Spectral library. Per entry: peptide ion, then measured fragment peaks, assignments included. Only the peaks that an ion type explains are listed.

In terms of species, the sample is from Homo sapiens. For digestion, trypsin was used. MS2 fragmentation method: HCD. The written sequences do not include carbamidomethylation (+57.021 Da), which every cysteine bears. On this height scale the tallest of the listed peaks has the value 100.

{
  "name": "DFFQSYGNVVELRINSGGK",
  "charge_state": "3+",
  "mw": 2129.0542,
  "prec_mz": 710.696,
  "data": [[101.070, 10, "immonium Q"], [120.080, 86, "immonium F"], [136.075, 7, "immonium Y"], [147.113, 14, "y1"], [204.135, 6, "y2"], [216.098, 6, "int(QS)"], [223.107, 9, "y5-NH3 2+"], [235.107, 78, "a2"], [251.104, 8, "int(SY)"], [261.156, 7, "y3"], [263.102, 50, "b2"], [276.134, 22, "int(FQ)"], [335.133, 6, "int(YGN)"], [410.173, 12, "b3"], [536.810, 13, "y10 2+"], [643.365, 11, "y12 2+"], [671.874, 34, "y13 2+"], [753.406, 38, "y14 2+"], [796.922, 100, "y15 2+"], [834.930, 13, "b14 2+"], [851.956, 15, "y16-H2O 2+"], [852.444, 39, "y16-NH3 2+"], [860.953, 39, "y16 2+"], [926.956, 12, "b16-NH3 2+"], [934.487, 19, "y17 2+"], [973.548, 17, "y9"], [1072.609, 30, "y10"], [1171.676, 9, "y11"], [1342.750, 17, "y13"], [1592.859, 8, "y15"]]
}
Probability: 99%